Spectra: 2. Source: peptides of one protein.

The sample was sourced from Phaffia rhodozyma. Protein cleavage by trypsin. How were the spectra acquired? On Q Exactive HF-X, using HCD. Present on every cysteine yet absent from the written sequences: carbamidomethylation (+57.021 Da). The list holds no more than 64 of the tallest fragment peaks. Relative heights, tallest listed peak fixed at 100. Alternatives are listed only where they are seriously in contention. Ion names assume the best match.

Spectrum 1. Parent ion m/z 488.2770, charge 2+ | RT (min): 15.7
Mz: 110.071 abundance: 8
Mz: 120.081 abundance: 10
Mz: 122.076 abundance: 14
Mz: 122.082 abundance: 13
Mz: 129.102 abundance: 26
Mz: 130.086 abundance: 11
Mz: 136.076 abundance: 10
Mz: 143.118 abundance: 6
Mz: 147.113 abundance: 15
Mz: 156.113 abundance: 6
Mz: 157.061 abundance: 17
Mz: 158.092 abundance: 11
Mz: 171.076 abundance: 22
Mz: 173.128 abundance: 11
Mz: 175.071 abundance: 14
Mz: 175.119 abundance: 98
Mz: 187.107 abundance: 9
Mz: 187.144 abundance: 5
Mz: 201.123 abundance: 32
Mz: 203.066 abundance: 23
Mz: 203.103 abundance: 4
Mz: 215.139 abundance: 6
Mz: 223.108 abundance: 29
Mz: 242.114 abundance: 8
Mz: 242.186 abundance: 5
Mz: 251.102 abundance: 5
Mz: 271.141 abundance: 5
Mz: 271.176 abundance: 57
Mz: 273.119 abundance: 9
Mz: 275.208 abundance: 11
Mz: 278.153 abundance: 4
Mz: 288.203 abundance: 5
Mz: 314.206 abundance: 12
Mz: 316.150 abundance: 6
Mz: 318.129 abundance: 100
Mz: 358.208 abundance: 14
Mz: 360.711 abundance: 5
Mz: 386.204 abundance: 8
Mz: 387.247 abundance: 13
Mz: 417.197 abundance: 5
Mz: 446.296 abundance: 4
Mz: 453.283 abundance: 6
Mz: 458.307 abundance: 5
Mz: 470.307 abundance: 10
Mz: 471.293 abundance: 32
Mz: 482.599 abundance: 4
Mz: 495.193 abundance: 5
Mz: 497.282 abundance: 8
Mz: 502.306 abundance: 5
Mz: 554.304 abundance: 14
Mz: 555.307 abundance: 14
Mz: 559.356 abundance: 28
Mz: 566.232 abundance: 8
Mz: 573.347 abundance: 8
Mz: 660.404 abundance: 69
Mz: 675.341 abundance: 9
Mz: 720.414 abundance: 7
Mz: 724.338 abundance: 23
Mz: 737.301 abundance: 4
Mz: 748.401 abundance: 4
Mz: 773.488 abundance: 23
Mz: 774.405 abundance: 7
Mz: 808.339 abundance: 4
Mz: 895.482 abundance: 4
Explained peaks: y1 +K = 147.11, y2 +K = 275.21, y5 +GNI = 559.36, y6 +T = 660.40, y7 +I = 773.49, y7²⁺ = 387.25, b2 +SD = 203.07, b3 +I = 316.15, b4 +T = 417.20, y1-H2O = 129.10, y1-NH3 = 130.09, a2 = 175.07, TGN internal = 273.12, ITGN internal = 386.20
Top candidate: SDITGNIKK
Probability: 99%

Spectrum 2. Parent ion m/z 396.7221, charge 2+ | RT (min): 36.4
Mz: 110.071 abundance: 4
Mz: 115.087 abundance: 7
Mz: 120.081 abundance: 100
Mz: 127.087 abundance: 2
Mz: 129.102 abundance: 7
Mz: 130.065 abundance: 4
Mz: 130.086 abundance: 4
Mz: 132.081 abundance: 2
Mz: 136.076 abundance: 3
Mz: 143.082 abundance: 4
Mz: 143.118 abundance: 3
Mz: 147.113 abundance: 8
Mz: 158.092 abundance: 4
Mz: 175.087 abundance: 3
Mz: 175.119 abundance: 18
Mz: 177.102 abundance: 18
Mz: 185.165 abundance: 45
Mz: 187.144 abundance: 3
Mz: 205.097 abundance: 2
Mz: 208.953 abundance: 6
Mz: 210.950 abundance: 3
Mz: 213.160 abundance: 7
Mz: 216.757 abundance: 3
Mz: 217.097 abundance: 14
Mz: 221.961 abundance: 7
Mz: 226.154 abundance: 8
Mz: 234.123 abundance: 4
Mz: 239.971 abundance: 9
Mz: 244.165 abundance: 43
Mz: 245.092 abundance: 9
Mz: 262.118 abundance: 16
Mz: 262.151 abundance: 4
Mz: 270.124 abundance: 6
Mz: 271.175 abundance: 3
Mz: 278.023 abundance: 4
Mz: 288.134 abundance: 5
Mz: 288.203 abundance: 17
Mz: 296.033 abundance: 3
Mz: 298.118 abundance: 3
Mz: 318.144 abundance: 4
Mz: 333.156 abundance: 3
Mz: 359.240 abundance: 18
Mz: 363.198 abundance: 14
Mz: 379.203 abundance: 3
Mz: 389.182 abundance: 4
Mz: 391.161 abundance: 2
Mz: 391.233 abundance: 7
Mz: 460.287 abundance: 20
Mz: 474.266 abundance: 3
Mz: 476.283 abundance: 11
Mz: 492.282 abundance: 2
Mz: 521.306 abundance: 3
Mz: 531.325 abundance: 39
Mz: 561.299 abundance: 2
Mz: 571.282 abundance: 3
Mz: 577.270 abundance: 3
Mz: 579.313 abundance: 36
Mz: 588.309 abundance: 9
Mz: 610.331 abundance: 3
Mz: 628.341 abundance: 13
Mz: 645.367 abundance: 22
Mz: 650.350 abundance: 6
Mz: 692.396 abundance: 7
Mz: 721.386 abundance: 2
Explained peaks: y1 +R = 175.12, y2 +L = 288.20, y3 +A = 359.24, y4 +T = 460.29, y5 +A = 531.33, y6 +N = 645.37, b2 +FN = 262.12, b3 +A = 333.16, y1-NH3 = 158.09, y2-NH3 = 271.18, y6-NH3 = 628.34, b2-NH3 = 245.09, a2 = 234.12, imm. F = 120.08
Top candidate: FNATALR
Probability: 99%
Probably co-isolated: VISTFPK [z=2] - y1 = 147.11, b2 = 213.16, y2 = 244.17, y3 = 391.23, y4 = 492.28, y5 = 579.31, y6 = 692.40

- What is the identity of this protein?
  Probable het-c2 protein (A0A0F7SK21).

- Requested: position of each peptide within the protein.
  SDITGNIKK (52-60), FNATALR (105-111).

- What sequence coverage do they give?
  They cover 16 of 200 residues (8%).